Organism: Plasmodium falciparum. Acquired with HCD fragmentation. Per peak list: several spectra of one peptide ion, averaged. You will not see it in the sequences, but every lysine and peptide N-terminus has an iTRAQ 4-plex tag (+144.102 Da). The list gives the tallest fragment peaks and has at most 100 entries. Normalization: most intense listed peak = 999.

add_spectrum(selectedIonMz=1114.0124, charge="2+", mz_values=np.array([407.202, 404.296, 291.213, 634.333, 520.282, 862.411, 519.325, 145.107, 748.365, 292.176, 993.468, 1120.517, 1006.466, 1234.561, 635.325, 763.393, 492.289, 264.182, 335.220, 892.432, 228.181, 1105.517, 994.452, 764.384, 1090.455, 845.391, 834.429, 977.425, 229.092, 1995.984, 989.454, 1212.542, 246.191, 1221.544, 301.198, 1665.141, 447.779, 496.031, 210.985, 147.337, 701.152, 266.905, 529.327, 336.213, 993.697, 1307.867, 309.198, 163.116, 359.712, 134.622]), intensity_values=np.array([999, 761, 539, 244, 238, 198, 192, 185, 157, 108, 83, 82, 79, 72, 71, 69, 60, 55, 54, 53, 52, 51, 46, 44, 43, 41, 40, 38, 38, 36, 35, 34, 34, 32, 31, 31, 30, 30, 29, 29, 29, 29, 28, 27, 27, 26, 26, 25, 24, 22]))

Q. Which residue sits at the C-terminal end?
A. Lysine, K.

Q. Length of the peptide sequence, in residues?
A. A total of 16 residues.

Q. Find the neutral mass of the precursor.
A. It is 2226.010 Da, since (m/z − 1.00728) × 2 gives that value.

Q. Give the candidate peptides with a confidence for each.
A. FDINNNMNNNEEDDIK (prob. 0.99)

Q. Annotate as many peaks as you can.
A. 291.213 (y_1); 404.296 (y_2); 519.325 (y_3); 763.393 (y_5); 892.432 (y_6); 1006.466 (y_7); 1120.517 (y_8); 1234.561 (y_9); 292.176 (b_1); 407.202 (b_2); 520.282 (b_3); 634.333 (b_4); 748.365 (b_5); 862.411 (b_6); 1221.544 (b_9); 989.454 (y_7-NH3); 845.391 (b_6-NH3); 1090.455 (b_8-NH3); 264.182 (a_1); 492.289 (a_3); 834.429 (a_6); 229.092 (internal NN); 145.107 (intact tag); 635.325 (b_4 13C); 764.384 (y_5 13C)

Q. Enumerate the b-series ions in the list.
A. b1, b2, b3, b4, b5, b6 and b9.

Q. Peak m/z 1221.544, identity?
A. m/z 1221.544 corresponds to b_9, i.e. the first 9 residues (FDINNNMNN), charge 1+.

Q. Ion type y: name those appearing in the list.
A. y1, y2, y3, y5, y6, y7, y8 and y9.